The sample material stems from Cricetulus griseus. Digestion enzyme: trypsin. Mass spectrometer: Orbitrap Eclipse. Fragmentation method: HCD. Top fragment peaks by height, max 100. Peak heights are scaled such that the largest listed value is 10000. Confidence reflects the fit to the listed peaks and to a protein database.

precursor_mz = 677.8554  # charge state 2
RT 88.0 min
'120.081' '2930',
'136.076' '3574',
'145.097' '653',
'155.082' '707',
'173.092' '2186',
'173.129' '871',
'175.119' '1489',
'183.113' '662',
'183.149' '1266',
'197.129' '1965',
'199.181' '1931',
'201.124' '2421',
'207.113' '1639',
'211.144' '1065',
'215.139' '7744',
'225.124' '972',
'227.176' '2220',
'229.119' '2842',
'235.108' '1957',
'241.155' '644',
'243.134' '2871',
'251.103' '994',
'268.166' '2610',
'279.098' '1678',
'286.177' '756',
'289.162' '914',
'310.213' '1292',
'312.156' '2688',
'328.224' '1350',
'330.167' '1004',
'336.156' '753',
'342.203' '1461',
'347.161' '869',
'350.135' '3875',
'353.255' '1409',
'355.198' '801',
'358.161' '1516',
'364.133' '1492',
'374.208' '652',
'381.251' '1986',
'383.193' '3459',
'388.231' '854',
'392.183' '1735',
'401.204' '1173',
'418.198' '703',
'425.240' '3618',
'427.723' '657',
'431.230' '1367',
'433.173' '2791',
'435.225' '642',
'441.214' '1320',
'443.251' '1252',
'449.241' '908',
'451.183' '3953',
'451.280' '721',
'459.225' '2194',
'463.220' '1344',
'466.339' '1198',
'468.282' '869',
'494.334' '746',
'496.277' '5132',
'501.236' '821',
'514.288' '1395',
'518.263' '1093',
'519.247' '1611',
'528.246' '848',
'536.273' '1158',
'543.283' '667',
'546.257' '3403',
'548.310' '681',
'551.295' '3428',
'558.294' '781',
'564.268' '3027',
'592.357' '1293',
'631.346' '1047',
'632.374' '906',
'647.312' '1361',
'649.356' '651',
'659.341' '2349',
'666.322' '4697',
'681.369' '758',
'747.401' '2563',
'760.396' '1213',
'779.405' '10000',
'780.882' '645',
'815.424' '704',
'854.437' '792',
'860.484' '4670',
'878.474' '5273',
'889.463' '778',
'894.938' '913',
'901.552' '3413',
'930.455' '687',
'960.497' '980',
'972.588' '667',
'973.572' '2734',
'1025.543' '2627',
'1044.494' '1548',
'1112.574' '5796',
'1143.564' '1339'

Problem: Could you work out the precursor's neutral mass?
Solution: Using (m/z − 1.00728) × 2, the mass is 1353.696 Da.

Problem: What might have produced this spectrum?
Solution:
- ELSFVLDYVNR	99%

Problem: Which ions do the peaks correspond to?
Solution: y6+ = 779.405; a2+ = 215.139; y9+ = 1112.574; y7+ = 878.474; y5+ = 666.322; Y immonium = 136.076; y4+ = 551.295; F immonium = 120.081; b2+ = 243.134; b3-H2O+ = 312.156; y8+ = 1025.543; b4-H2O+ = 459.225; internal LDY = 392.183; y1+ = 175.119; y7-NH3++ = 431.230; b3+ = 330.167; b2-H2O+ = 225.124; y2+ = 289.162; y3+ = 388.231; b5-H2O+ = 558.294
Likely interfering peptide: LGPLLLDSSLAVR, charge 2, m/z 677.41; its peaks: b3+ = 268.166; b4+ = 381.251; b5+ = 494.334; y6+ = 632.374; y7+ = 747.401; y8+ = 860.484; y9+ = 973.572